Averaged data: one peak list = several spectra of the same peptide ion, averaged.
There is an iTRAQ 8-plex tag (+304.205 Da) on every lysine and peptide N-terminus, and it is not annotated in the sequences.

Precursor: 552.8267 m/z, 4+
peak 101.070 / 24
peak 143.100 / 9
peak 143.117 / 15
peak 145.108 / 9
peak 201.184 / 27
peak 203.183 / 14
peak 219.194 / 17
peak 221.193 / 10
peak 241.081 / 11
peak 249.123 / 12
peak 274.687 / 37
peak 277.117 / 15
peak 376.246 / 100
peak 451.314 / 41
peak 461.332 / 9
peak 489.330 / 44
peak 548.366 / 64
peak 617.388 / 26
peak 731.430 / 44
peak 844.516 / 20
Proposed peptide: AIQNLFEEGIQLPK (prob. 0.99)
Molecular formula: C87[13C]14H166N24[15N]2O28
Monoisotopic mass: 2207.2775 Da
Matched intensity: 80%
Order not shown by the fragments: F6-L12
Interpreted peaks: b1 = 376.246, y2 = 548.366, b2 = 489.330, b4 = 731.430, y1 = 451.314, y2++ = 274.687, b3 = 617.388, imm(Q) = 101.070, b5 = 844.516, internal-FE = 277.117, internal-FE-CO = 249.123, a2 = 461.332

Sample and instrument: The sample originates from Arabidopsis thaliana. The fragmentation method was HCD.